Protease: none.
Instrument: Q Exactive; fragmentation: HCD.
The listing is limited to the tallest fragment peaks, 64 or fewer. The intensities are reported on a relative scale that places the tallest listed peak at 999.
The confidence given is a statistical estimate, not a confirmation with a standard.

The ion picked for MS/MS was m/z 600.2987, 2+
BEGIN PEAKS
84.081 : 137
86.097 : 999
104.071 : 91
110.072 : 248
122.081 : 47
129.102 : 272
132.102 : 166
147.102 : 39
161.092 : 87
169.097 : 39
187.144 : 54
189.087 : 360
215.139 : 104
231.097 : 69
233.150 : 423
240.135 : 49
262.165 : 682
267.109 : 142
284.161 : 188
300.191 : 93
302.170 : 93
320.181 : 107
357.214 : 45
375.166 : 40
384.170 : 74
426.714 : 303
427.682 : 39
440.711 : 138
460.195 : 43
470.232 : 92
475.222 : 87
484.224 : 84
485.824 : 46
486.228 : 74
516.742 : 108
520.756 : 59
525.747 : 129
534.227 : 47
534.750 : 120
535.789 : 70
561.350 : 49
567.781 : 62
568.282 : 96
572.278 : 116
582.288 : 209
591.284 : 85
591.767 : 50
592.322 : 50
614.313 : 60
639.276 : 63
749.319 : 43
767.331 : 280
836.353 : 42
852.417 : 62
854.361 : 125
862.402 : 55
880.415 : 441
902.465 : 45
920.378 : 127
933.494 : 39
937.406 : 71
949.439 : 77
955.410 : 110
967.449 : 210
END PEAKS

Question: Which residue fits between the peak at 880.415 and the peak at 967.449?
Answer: Observed difference: 87.034. Matching residue: serine (S). Residue mass: 87.032.

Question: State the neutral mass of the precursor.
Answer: Neutral mass: 1198.583 Da; formula: (m/z − 1.00728) × 2.

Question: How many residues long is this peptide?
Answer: 11 residues long.

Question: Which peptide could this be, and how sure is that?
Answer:
- HEKEDGAISTI, 0.99

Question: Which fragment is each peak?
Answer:
imm K-NH3	84.081
imm L/I	86.097
imm H	110.072
y1	132.102
internal ST-CO	161.092
internal ST	189.087
y2-H2O	215.139
y2	233.150
b2	267.109
y3-H2O	302.170
y3	320.181
b7-H2O 2+	375.166
b7 2+	384.170
b8 2+	440.711
b9-H2O 2+	475.222
b9 2+	484.224
b10-H2O 2+	525.747
b10 2+	534.750
b5	639.276
b7-H2O	749.319
b7	767.331
a8	852.417
b8-H2O	862.402
b8	880.415
y9	933.494
b9-H2O	949.439
b9	967.449